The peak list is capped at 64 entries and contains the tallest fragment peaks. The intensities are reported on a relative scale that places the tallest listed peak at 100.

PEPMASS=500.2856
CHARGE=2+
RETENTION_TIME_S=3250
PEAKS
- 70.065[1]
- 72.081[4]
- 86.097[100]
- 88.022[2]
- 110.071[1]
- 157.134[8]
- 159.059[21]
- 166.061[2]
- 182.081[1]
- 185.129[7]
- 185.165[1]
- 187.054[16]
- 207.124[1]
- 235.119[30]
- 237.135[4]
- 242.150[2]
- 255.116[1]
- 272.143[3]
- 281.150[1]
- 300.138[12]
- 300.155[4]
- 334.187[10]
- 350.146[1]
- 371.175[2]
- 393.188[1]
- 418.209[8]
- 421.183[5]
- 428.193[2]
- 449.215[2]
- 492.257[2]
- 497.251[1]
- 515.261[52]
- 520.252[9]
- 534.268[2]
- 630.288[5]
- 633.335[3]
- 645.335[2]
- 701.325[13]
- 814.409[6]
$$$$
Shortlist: {"AAVIIQTHF": "strong"}
Elemental formula: C47H74N12O12 | Theoretical neutral mass: 998.5549 Da | Error: +1.7 ppm
Marked peaks:
imm. L/I 86.10
imm. V 72.08
b3 242.15
y5 645.34
imm. H 110.07

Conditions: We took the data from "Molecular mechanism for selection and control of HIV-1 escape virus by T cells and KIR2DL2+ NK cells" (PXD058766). The study covers Homo sapiens and Human immunodeficiency virus 1. Experimental condition: strain: CD4.221-C*12:02; material: B lymphoblastoid cells; treatment: HIV-1 NL4-3 PolV472A infection; genotype: virus Pol V472A mutant; time: 3 days post infection; extract: HLA class I peptides (W6/32 immunoprecipitation); fraction: even fraction pool. Peptides analyzed as is, no protease digest. The mass spectrometer was Q Exactive HF.